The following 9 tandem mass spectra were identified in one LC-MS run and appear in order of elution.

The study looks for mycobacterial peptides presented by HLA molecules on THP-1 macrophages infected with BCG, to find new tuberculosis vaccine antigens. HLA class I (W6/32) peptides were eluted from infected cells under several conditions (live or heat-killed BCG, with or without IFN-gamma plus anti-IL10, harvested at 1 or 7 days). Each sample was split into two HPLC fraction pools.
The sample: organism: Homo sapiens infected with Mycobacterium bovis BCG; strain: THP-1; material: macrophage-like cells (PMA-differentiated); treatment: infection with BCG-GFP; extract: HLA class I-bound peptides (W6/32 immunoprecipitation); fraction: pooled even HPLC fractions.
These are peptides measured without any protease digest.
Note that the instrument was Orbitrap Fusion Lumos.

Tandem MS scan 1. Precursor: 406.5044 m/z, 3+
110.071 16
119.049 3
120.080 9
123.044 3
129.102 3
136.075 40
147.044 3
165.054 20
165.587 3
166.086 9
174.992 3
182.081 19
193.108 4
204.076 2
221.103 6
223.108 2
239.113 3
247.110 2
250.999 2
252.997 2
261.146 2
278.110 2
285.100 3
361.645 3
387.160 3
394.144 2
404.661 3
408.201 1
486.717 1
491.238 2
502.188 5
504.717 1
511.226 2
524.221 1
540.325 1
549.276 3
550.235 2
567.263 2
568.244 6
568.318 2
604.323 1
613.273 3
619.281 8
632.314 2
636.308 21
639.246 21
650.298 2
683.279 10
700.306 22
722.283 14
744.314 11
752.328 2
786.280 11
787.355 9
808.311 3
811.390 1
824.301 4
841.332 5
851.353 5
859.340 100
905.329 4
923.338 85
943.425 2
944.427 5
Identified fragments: [(110.071, "imm(H)"), (136.075, "imm(Y)"), (182.081, "y1"), (221.103, "b2-CH4SO"), (285.100, "b2"), (387.160, "int. DRD"), (404.661, "b6++"), (502.188, "int. DRDD"), (524.221, "int. HDRD"), (744.314, "b6-CH4SO"), (808.311, "b6"), (859.340, "b7-CH4SO"), (905.329, "b7-H2O"), (923.338, "b7")]
Rank 1: HM[Oxidation]HDRDDLY
Assignment confidence: probable, 95%
Precursor error: -1.4 ppm

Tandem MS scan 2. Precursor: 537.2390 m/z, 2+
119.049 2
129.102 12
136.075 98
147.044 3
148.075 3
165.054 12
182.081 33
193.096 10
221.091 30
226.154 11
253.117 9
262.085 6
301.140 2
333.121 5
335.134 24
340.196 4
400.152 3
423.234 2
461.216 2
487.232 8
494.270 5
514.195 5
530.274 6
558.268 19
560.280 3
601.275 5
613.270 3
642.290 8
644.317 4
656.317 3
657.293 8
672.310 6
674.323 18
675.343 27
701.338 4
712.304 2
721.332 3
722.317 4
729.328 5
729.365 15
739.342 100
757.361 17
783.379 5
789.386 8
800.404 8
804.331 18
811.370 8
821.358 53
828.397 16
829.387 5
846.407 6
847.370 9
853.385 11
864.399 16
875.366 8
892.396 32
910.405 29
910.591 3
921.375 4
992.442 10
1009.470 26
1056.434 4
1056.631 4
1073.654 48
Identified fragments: [(136.075, "imm(Y)"), (182.081, "y1"), (193.096, "a2"), (221.091, "b2"), (226.154, "int. PK"), (253.117, "y2"), (262.085, "int. NM[Oxidation]"), (333.121, "int. NM[Oxidation]A"), (335.134, "b3"), (340.196, "int. NPK"), (400.152, "y3"), (461.216, "int. KNM[Oxidation]A"), (487.232, "int. PKNM[Oxidation]"), (514.195, "y4"), (558.268, "int. PKNM[Oxidation]A"), (560.280, "b5"), (642.290, "y5"), (656.317, "b6-H2O"), (657.293, "b6-NH3"), (674.323, "b6"), (675.343, "y6-CH4SO"), (722.317, "y6-NH3"), (739.342, "y6"), (757.361, "b7-CH4SO"), (789.386, "y7-CH4SO"), (804.331, "b7-NH3"), (821.358, "b7"), (828.397, "b8-CH4SO"), (846.407, "y8-CH4SO"), (853.385, "y7"), (864.399, "a8"), (875.366, "b8-NH3"), (892.396, "b8"), (910.405, "y8")]
Rank 1: YGNPKNM[Oxidation]AY
Assignment confidence: confident, 99%
Precursor error: -1.2 ppm

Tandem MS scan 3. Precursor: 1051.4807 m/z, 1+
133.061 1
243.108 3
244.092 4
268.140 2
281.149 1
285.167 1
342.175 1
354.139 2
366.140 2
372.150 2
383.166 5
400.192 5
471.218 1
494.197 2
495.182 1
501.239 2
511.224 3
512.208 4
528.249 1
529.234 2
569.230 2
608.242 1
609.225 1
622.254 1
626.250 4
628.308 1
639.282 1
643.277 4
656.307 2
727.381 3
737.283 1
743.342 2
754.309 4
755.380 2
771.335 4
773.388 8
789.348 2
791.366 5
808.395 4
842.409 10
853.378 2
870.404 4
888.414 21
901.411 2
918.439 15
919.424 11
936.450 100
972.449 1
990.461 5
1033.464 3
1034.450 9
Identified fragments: [(243.108, "int. GGQ"), (244.092, "b2"), (281.149, "y2"), (285.167, "int. QR"), (342.175, "int. GGQV"), (372.150, "int. EGGQ"), (400.192, "b3"), (501.239, "a4"), (511.224, "b4-H2O"), (512.208, "b4-NH3"), (529.234, "b4"), (569.230, "b5-NH3"), (626.250, "b6-NH3"), (643.277, "b6"), (743.342, "a7"), (754.309, "b7-NH3"), (771.335, "b7"), (791.366, "y7-NH3"), (808.395, "y7"), (842.409, "a8"), (853.378, "b8-NH3"), (870.404, "b8"), (918.439, "y8-H2O"), (919.424, "y8-NH3"), (936.450, "y8"), (1033.464, "precursor-H2O"), (1034.450, "precursor-NH3")]
Rank 1: DQREGGQVY
Assignment confidence: confident, 99%
Precursor error: +0.4 ppm

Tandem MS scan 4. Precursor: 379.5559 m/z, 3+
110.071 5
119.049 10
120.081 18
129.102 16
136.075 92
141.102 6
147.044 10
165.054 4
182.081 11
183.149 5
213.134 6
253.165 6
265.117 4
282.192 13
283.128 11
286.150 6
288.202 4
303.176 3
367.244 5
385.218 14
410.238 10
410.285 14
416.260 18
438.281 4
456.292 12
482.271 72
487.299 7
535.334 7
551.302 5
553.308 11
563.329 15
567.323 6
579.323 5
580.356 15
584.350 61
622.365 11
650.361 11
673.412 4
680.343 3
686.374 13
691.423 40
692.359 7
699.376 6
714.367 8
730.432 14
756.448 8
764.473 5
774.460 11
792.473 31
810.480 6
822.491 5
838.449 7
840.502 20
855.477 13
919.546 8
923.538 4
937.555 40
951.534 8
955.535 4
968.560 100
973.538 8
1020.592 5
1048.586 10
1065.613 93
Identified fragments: [(141.102, "a2"), (286.150, "y2-NH3"), (303.176, "y2"), (367.244, "int. PLR"), (385.218, "int. LRD"), (410.285, "a4"), (416.260, "y3"), (438.281, "b4"), (482.271, "int. PLRD"), (487.299, "y4"), (553.308, "b5"), (567.323, "y5-NH3"), (579.323, "int. PLRDP"), (584.350, "y5"), (622.365, "a6"), (650.361, "b6"), (699.376, "y6"), (838.449, "y7-NH3"), (855.477, "y7"), (951.534, "y8-NH3"), (968.560, "y8"), (1048.586, "y9-NH3"), (1065.613, "y9")]
Rank 1: APLRDPALRQ
Assignment confidence: confident, 99%
Precursor error: -0.3 ppm

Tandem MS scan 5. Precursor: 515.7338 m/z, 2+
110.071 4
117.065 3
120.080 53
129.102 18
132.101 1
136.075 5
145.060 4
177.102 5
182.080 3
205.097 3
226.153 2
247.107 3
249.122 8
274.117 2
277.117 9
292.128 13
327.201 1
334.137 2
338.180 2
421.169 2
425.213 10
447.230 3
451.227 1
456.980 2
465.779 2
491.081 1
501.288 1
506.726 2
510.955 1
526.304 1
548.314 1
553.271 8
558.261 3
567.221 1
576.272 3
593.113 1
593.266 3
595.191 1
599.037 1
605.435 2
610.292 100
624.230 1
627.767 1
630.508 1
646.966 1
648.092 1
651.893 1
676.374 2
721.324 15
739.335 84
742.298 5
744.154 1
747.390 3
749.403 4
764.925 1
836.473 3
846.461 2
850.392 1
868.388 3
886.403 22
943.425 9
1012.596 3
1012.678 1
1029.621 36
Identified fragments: [(117.065, "a2"), (120.080, "imm(F)"), (136.075, "imm(Y)"), (145.060, "b2"), (177.102, "int. GF-CO"), (182.080, "y1"), (205.097, "int. GF"), (249.122, "int. FE-CO"), (274.117, "b3-H2O"), (277.117, "int. FE"), (292.128, "b3"), (334.137, "int. GFE"), (338.180, "y2"), (421.169, "b4"), (425.213, "y3"), (506.726, "precursor-H2O++"), (553.271, "y4"), (593.266, "y5-NH3"), (610.292, "y5"), (721.324, "y6-H2O"), (739.335, "y6"), (868.388, "y7-H2O"), (886.403, "y7"), (943.425, "y8")]
Rank 1: SGFEGQSRY
Assignment confidence: confident, 99%
Precursor error: +1.4 ppm

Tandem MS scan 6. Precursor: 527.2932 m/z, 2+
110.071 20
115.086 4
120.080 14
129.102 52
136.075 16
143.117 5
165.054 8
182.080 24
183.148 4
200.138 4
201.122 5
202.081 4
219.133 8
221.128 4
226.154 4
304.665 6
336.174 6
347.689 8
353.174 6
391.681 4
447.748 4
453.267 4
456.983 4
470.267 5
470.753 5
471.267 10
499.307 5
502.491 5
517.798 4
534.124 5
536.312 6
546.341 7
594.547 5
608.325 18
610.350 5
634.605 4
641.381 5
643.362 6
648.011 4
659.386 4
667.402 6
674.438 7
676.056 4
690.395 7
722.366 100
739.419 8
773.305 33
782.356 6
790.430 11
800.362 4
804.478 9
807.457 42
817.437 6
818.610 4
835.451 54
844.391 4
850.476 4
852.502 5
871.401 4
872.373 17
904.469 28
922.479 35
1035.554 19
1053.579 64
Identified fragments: [(110.071, "imm(H)"), (201.122, "y2-H2O"), (202.081, "b2"), (219.133, "y2"), (304.665, "b5++"), (353.174, "b6-NH3++"), (470.267, "y8++"), (471.267, "b4"), (608.325, "b5"), (722.366, "b6"), (739.419, "y6"), (807.457, "a7"), (817.437, "b7-H2O"), (835.451, "b7"), (852.502, "y7"), (904.469, "b8-H2O"), (922.479, "b8"), (1053.579, "precursor")]
Rank 1: NSIRHNLSL
Assignment confidence: confident, 99%
Precursor error: -0.8 ppm

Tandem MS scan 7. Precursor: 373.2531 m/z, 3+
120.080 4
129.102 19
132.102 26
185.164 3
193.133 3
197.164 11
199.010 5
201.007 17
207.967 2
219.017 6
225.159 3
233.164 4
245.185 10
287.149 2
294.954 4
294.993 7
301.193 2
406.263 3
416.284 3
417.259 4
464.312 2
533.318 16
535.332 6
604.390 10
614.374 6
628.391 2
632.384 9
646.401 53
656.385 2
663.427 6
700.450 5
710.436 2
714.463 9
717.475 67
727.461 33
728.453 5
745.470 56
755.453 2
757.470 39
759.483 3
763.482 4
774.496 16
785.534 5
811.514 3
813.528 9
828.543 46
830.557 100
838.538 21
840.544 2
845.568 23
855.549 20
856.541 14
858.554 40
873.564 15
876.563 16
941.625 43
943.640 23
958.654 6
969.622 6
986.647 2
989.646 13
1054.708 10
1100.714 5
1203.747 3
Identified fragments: [(120.080, "imm(F)"), (132.102, "y1"), (225.159, "b2-NH3"), (245.185, "y2"), (417.259, "int. LFR"), (533.318, "int. FRTK"), (628.391, "b5-H2O"), (646.401, "b5"), (757.470, "b6-NH3"), (774.496, "b6"), (845.568, "a7"), (855.549, "b7-H2O"), (856.541, "b7-NH3"), (858.554, "y7-H2O"), (873.564, "b7"), (876.563, "y7"), (958.654, "a8"), (969.622, "b8-NH3"), (986.647, "b8"), (989.646, "y8")]
Rank 1: KLFRTKVLL
Assignment confidence: confident, 99%
Precursor error: -0.7 ppm

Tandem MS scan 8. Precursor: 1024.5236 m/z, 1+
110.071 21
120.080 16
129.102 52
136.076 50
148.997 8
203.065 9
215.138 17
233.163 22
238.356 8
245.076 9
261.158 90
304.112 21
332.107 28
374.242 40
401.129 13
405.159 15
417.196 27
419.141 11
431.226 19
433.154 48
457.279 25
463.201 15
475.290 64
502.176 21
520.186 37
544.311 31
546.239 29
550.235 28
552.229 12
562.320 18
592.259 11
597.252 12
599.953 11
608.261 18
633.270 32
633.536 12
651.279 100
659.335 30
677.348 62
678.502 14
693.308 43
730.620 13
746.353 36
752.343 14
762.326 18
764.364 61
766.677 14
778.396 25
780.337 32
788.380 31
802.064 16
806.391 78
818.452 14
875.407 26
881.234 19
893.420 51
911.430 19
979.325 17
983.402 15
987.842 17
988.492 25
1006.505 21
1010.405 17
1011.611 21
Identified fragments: [(120.080, "imm(F)"), (203.065, "int. SD"), (215.138, "int. IT"), (233.163, "a2"), (245.076, "int. DE"), (261.158, "b2"), (304.112, "int. TSD"), (332.107, "int. SDE"), (374.242, "b3"), (417.196, "int. ITSD"), (419.141, "int. SDES"), (433.154, "int. TSDE"), (457.279, "b4-H2O"), (463.201, "y4"), (475.290, "b4"), (544.311, "b5-H2O"), (550.235, "y5"), (562.320, "b5"), (633.270, "y6-H2O"), (651.279, "y6"), (659.335, "b6-H2O"), (677.348, "b6"), (746.353, "y7-H2O"), (764.364, "y7"), (778.396, "a7"), (788.380, "b7-H2O"), (806.391, "b7"), (875.407, "b8-H2O"), (893.420, "b8"), (1006.505, "precursor-H2O")]
Rank 1: FIITSDESL
Assignment confidence: confident, 99%
Precursor error: +3.8 ppm

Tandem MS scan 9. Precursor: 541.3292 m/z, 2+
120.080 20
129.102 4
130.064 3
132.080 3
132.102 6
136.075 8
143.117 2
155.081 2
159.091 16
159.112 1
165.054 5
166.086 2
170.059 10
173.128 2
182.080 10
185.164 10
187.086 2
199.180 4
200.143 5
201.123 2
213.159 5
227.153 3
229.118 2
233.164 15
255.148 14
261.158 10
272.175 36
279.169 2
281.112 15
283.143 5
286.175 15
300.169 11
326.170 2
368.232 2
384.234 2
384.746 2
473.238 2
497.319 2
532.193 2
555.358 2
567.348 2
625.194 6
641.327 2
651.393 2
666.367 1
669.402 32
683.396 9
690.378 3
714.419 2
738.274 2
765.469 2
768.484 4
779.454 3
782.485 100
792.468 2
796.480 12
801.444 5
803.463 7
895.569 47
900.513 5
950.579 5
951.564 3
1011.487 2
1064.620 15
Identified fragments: [(132.102, "y1"), (155.081, "int. PG"), (159.091, "imm(W)"), (272.175, "a2"), (286.175, "y3"), (300.169, "b2"), (384.234, "int. INR"), (497.319, "int. LINR"), (555.358, "y5"), (666.367, "b5-NH3"), (669.402, "y6"), (683.396, "b5"), (768.484, "a6"), (779.454, "b6-NH3"), (782.485, "y7"), (796.480, "b6"), (895.569, "y8")]
Rank 1: WLINRLPGL
Assignment confidence: confident, 99%
Precursor error: -0.5 ppm